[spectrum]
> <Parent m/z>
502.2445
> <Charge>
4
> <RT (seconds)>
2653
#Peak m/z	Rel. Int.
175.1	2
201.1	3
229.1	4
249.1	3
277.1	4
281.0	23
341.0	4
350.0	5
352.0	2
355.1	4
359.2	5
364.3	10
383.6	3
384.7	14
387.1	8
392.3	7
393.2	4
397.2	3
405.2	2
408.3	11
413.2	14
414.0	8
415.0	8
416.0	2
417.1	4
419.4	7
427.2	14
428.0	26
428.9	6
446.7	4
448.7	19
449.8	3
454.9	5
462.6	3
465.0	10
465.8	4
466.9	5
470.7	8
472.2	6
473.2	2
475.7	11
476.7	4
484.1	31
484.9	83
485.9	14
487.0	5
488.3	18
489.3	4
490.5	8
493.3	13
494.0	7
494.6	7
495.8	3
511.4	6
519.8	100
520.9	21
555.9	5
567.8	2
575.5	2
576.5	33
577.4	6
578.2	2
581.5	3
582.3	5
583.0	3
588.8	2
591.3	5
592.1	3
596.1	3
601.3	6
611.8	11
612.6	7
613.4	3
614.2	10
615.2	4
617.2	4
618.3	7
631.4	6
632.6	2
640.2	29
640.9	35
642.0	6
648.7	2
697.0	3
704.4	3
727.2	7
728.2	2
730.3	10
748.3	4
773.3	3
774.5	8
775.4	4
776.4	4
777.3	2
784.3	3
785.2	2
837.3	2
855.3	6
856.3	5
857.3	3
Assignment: EHMSELGALAAAGFAHHEK
Certainty: 99%
Not ruled out: -
Modifications: none; Molecular formula: C87H132N26O27S; Bond coverage: 8 of 18
Annotated peaks: 413.2 = y3, 448.7 = y8 2+, 484.1 = y9 2+, 519.8 = y10 2+, 576.5 = y11 2+, 611.8 = y12 2+, 408.3 = y12 3+, 640.2 = y13 2+, 427.2 = y13 3+, 465.0 = y14 3+, 614.2 = b5, 727.2 = b6, 364.3 = b6 2+, 784.3 = b7, 855.3 = b8, 428.0 = b8 2+, 484.9 = b9 2+, 384.7 = y11 3+ or y6 2+, 615.2 = b5 M+1, 728.2 = b6 M+1

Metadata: Digestion enzyme: trypsin. Ions fragmented via CID. The fragment scans are low resolution (about ±0.5 m/z).